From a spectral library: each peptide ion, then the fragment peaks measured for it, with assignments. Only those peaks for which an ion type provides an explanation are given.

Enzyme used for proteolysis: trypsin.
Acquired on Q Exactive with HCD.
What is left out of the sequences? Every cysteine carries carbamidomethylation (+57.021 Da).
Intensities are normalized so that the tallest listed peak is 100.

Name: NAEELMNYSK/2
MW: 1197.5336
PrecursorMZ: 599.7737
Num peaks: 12
158.091 100 a2
169.060 19 b2-NH3
186.086 62 b2
234.143 35 y2
315.128 31 b3
397.203 28 y3
511.246 45 y4
642.288 57 y5
755.370 41 y6
884.414 53 y7
995.445 19 y8-H2O
1013.453 45 y8
Confidence in the match: 99%

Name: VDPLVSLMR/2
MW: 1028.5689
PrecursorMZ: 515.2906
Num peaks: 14
175.118 19 y1
183.148 58 PL-CO internal
187.106 24 a2
211.143 44 PL internal
215.101 15 b2
289.130 6 y2-NH3
306.157 7 y2
310.209 10 PLV internal
326.169 8 DPL internal
408.240 12 y7^2+
506.272 48 y4
605.339 100 y5
718.424 44 y6
815.476 50 y7
Confidence in the match: 99%

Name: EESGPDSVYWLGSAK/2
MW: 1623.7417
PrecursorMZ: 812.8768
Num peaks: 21
159.090 17 imm W
201.122 20 y2-NH3
213.086 50 PD internal
216.097 20 GSA internal
231.096 37 a2
241.080 31 b2-H2O
259.090 26 b2
270.107 19 GPD internal
328.113 17 b3-H2O
357.140 32 SGPD internal
362.201 68 y4
475.284 46 y5
611.804 19 y11^2+
661.368 48 y6
824.422 100 y7
923.498 37 y8
1010.518 33 y9
1125.544 21 y10
1222.600 35 y11
1279.623 22 y12
1280.625 26 y12 isotope
Confidence in the match: 99%

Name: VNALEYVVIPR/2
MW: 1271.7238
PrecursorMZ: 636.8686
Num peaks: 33
157.133 7 AL-CO internal
158.091 9 y1-NH3
175.118 16 y1
185.127 9 AL internal
186.086 10 NA internal
186.122 7 a2
197.091 14 b2-NH3
214.117 90 b2
243.132 7 LE internal
255.144 19 y2-NH3
263.138 6 YV internal
267.143 5 b3-H2O
268.127 5 b3-NH3
272.170 47 y2
285.154 89 b3
299.170 13 NAL internal
314.169 8 ALE internal
362.206 5 YVV internal
370.243 6 a4
381.212 5 b4-NH3
385.253 27 y3
392.179 7 EYV internal
398.238 5 b4
428.210 9 NALE internal
484.322 43 y4
583.390 42 y5
690.341 5 b6
746.451 89 y6
857.487 7 y7-H2O
875.494 100 y7
988.576 46 y8
1059.615 45 y9
1173.663 10 y10
Confidence in the match: 99%

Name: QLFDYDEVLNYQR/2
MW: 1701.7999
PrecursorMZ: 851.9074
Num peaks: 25
175.118 58 y1
211.107 18 EV-H2O internal
214.153 100 a2
224.138 51 b2-H2O
228.133 98 LN internal
229.117 25 EV internal
242.148 47 b2
263.101 42 FD internal
303.174 24 y2
372.189 21 b3-NH3
466.238 24 y3
486.231 33 b4-H2O
487.217 35 b4-NH3
580.279 50 y4
693.362 70 y5
792.436 44 y6
842.893 22 precursor-H2O^2+
843.401 30 precursor-H2O^2+ isotope
921.470 51 y7
1019.474 17 y8-NH3
1036.498 85 y8
1199.560 63 y9
1314.577 61 y10
1461.658 76 y11
1462.652 93 y11 isotope
Confidence in the match: 99%